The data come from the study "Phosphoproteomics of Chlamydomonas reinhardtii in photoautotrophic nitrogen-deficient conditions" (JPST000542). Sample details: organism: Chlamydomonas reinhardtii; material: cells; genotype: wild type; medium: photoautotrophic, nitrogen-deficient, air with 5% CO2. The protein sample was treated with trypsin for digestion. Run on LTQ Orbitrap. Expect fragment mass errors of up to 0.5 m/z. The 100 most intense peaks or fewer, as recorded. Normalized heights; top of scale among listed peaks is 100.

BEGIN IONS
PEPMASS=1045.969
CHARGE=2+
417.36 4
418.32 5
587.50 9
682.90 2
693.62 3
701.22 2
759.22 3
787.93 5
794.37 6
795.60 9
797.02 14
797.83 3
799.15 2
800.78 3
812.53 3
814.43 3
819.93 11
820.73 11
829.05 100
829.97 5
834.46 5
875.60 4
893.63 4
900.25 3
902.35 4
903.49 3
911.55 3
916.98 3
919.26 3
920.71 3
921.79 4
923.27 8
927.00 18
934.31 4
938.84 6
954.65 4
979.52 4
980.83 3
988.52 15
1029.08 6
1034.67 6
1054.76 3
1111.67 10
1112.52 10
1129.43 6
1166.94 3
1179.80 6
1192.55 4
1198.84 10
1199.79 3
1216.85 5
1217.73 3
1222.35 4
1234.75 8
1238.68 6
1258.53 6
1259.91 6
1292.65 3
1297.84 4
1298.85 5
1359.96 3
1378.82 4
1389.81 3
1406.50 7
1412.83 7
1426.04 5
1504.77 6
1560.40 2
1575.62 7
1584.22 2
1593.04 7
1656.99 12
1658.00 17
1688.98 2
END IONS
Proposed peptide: AS[+79.9663]PVPM[+15.9949]DVSGPGGAANGLGAGGR - firm, 99%
Molecular formula: C82H136N27O33PS | Calculated monoisotopic mass: 2089.9252 Da | Share of listed intensity explained: 41% | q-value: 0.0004 | Stretches of unproven order: A1-S2, P3-V4, P5-M6, P11-N16, G17-R23
Interpreted peaks: 587.50 y7, 794.37 b7, 795.60 b8-H3PO4, 829.05 y19 2+, 875.60 b8-H2O, 893.63 b8, 927.00 y21 2+, 1054.76 y13, 1111.67 y14, 1198.84 y15, 1199.79 y15 iso1, 1292.65 b15-H3PO4, 1297.84 y16, 1412.83 y17, 1504.77 b16, 1656.99 y19